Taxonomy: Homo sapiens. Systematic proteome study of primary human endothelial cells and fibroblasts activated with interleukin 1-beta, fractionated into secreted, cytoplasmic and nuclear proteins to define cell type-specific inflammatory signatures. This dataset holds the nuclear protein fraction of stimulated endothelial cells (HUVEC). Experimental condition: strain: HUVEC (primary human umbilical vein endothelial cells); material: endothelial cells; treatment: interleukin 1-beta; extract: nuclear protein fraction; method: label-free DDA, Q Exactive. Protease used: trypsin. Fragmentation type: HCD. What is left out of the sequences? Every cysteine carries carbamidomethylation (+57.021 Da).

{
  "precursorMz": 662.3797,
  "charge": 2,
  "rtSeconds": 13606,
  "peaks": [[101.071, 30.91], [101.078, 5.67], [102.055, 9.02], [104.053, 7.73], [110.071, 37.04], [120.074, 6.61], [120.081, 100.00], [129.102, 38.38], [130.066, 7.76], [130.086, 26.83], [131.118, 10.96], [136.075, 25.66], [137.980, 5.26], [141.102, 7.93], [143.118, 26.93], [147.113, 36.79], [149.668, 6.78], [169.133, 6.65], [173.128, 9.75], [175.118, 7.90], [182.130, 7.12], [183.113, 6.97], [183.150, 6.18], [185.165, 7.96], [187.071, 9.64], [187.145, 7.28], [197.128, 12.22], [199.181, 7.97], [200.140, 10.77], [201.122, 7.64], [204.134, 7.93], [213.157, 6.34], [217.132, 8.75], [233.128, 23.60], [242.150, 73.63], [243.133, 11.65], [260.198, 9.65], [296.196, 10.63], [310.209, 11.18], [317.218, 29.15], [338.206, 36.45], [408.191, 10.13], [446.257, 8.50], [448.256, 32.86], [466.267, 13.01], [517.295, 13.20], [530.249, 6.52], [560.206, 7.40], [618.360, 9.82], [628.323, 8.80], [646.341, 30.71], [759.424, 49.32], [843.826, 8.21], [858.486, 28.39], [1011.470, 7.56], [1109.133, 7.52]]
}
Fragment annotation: y1 +K (147.11) | y2 +L (260.20) | y3 +G (317.22) | y4 +E (446.26) | y5 +A (517.30) | y6 +E (646.34) | y7 +I (759.42) | y8 +V (858.49) | b3 +[Gln->pyro-Glu]-QIL (338.21) | b4 +Q (466.27) | y1-18 (129.10) | y1-17 (130.09) | y6-18 (628.32) | b4-18 (448.26) | a2 (197.13) | a3 (310.21) | Imm-Q (101.07) | Imm-E (102.06)
Proposed sequence: [Gln->pyro-Glu]-QILQVIEAEGLK
Estimated probability: 0.99
Modified residues: cyclisation to pyroglutamate on the N-terminus
Chemical formula: C60H102N14O19
Matched intensity: 44%
Backbone bonds with an ion: 9 of 11
Source protein: Polycomb group protein ASXL1 (ASXL1, Q8IXJ9)
Residues: 33-44
Order not fixed by the main ion series: Q1-L3